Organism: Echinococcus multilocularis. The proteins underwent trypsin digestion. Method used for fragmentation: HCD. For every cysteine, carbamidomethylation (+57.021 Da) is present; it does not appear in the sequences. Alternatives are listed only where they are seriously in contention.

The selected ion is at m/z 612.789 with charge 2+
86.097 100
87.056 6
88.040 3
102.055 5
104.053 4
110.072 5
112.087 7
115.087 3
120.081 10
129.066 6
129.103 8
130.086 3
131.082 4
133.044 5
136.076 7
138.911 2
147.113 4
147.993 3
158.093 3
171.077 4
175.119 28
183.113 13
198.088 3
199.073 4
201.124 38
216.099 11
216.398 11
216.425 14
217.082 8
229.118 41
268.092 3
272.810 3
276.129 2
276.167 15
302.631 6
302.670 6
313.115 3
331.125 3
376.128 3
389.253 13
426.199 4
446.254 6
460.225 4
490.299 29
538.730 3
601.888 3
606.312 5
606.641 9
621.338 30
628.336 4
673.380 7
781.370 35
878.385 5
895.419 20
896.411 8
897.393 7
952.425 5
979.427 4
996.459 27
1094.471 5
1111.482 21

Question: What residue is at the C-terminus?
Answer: Arginine, R.

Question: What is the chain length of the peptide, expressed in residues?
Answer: 10 residues in total.

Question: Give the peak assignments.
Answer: y1 at 175.119, y2 at 276.167, y3 at 389.253, y4 at 490.299, y5 at 621.338, y6 at 781.370, y7 at 895.419, y8 at 996.459, y9 at 1111.482, b2 at 229.118, y1-17 at 158.093, y7-17 at 878.385, y8-17 at 979.427, b4-18 at 426.199, a2 at 201.124, int(TN-18) at 198.088, int(DT-18) at 199.073, int(TN) at 216.099, int(DT) at 217.082, int(DTN-18) at 313.115, int(DTN) at 331.125, int(TNC) at 376.128, immonium L/I at 86.097, immonium N at 87.056, immonium D at 88.040, immonium M at 104.053, immonium R-17 at 112.087, immonium C(cam) at 133.044

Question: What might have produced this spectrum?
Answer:
  IDTNCMTLTR (confidence 99%)